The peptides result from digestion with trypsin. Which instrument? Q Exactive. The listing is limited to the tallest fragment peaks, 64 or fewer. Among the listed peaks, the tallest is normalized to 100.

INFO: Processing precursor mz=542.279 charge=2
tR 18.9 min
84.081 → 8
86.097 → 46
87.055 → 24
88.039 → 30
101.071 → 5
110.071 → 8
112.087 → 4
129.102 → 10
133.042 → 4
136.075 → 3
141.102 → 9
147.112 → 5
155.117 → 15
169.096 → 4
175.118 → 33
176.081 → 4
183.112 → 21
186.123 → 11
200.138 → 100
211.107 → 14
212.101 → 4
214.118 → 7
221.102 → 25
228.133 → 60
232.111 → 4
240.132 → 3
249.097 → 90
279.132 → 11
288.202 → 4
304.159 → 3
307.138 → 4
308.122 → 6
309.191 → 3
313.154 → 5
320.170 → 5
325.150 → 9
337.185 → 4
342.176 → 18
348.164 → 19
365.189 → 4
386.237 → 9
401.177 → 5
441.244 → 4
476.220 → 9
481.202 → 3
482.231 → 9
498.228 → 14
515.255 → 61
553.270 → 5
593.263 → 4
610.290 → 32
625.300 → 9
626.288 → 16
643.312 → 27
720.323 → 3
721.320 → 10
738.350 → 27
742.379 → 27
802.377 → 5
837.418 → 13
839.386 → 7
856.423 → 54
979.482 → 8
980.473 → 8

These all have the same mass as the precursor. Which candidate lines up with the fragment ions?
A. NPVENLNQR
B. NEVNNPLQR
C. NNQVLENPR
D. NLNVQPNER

Best fit: D

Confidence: 0.99
Marked peaks: y(1) at 175.118, y(2) at 304.159, y(4) at 515.255, y(5) at 643.312, y(6) at 742.379, y(7) at 856.423, b(2) at 228.133, b(3) at 342.176, b(4) at 441.244, y(3)-NH3 at 401.177, y(4)-NH3 at 498.228, y(5)-H2O at 625.300, y(5)-NH3 at 626.288, y(5)-H2O^2 at 313.154, b(2)-NH3 at 211.107, b(3)-NH3 at 325.150, a(1) at 87.055, a(2) at 200.138, internal NV-CO at 186.123, internal PN at 212.101, internal NV at 214.118, imm L/I at 86.097, imm Q at 101.071, imm R-NH3 at 112.087